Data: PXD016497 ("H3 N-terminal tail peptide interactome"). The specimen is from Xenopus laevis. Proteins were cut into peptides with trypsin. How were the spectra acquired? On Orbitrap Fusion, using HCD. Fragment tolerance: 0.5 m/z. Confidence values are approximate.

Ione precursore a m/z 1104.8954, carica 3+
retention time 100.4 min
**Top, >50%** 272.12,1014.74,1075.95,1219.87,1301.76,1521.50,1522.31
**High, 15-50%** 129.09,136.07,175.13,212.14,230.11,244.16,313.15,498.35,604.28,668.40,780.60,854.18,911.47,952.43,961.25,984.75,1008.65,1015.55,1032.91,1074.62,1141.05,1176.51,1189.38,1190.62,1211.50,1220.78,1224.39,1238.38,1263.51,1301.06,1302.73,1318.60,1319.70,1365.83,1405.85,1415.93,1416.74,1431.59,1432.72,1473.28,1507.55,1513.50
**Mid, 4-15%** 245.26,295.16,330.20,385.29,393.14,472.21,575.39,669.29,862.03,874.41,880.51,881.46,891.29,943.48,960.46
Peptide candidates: {"TGIPNTQYSAESPFIFKLEDYQDAVIIPR": "almost certain"}
Calculated monoisotopic mass: 3311.6714 Da
Precursor error: -2.1 ppm
Backbone bonds with an ion: 19 of 28
Protein: Endoribonuclease Dicer-L (dicer1.L, A0A974H8H3)
Species: Xenopus laevis
Precursor neutral mass: 3311.664 Da
Order not fixed by the main ion series: T1-I3, P4-N5, T6-Q7, P13-I15, Q22-D23, A24-V25, I27-P28
Peak annotations:
1219.87: y21++
1014.74: y26+++
272.12: y2 or b3
1075.95: y18++
1521.50: y26++ or b27++
1032.91: y17++
1415.93: y24++
1318.60: y11
1432.72: y12 isotope
1301.06: y22++
1431.59: y12
1074.62: y9
1189.38: y10
1176.51: y20++
1319.70: y11 isotope
136.07: Imm-Y
1141.05: y19++
854.18: y14++
668.40: y6
244.16: a3
911.47: y8
175.13: y1
780.60: y13++
498.35: y4
385.29: y3